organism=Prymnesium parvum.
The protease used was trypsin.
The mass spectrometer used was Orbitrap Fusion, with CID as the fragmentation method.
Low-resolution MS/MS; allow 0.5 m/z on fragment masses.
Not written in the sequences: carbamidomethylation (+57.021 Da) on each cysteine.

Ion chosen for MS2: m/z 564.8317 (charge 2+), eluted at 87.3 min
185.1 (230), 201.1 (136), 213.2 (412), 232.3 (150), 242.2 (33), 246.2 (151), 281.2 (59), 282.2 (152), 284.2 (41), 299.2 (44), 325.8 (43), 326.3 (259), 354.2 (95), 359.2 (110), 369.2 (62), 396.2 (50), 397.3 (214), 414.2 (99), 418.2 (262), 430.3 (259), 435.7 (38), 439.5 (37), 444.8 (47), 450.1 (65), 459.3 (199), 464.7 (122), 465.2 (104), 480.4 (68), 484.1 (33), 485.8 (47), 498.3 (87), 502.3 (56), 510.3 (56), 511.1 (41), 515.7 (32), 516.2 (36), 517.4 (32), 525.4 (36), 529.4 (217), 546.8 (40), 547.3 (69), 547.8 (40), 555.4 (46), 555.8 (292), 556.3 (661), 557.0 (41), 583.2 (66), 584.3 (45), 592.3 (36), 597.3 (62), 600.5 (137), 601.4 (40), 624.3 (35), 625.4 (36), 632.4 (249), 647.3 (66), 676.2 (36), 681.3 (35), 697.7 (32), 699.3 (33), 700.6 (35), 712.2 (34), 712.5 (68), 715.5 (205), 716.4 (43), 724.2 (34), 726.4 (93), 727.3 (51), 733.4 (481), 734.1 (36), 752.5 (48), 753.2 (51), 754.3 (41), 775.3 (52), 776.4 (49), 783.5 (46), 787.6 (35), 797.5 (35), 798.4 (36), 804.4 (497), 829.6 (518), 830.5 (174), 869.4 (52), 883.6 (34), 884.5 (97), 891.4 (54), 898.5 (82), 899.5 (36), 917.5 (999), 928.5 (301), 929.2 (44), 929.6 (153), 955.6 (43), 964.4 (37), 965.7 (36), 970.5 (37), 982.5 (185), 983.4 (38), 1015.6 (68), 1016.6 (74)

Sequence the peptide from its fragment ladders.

A precursor at m/z 564.8317 with charge 2+ means a neutral mass of 1127.649 Da.

y series | from C-terminus | start H2O + H+ (19.018):
y2 246.2: +227.2 = perhaps A + R, or K/Q + V, or L/I + N (order unknown)
y3 359.2: +113.0 = L/I
y4 430.3: +71.1 = A
y5 529.4: +99.1 = V
y6 600.5: +71.1 = A
y7 715.5: +115.0 = D
y8 829.6: +114.1 = N
y9 928.5: +98.9 = V
y10 1015.6: +87.1 = S
Gap between the last y ion and the whole peptide (MH+): 113.1 = L/I

Series: b; read from: N-terminus; start: a proton (1.007):
b2 201.1: +200.1 = perhaps A + E, or L/I + S, or T + V (order unknown)
b4 414.2: +213.1 = perhaps G + R, or N + V (order unknown)
b? 699.3: +285.1 = perhaps E + R, or V + W (order unknown)
b? 883.6: +184.3 = perhaps A + L/I, or P + S (order unknown)
b? 982.5: +98.9 = V
Step from the final b ion to the whole peptide (MH+ - H2O): 128.1 = K/Q

Match = LSVNDAVALVK, mass (calc.) = 1127.655 Da. The steps do not tell L from I or K from Q, so the letters chosen there are not shown by the ladders.

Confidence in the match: 0.99
Labelled peaks: 246.2 y2, 359.2 y3, 430.3 y4, 529.4 y5, 600.5 y6, 715.5 y7, 829.6 y8, 928.5 y9, 1015.6 y10, 201.1 b2, 414.2 b4, 699.3 b7, 883.6 b9, 982.5 b10, 282.2 b3-H2O, 396.2 b4-H2O, 397.3 b4-NH3, 681.3 b7-H2O, 752.5 b8-H2O, 556.3 precursor-H2O 2+, 601.4 y6 M+1, 716.4 y7 M+1, 830.5 y8 M+1, 983.4 b10 M+1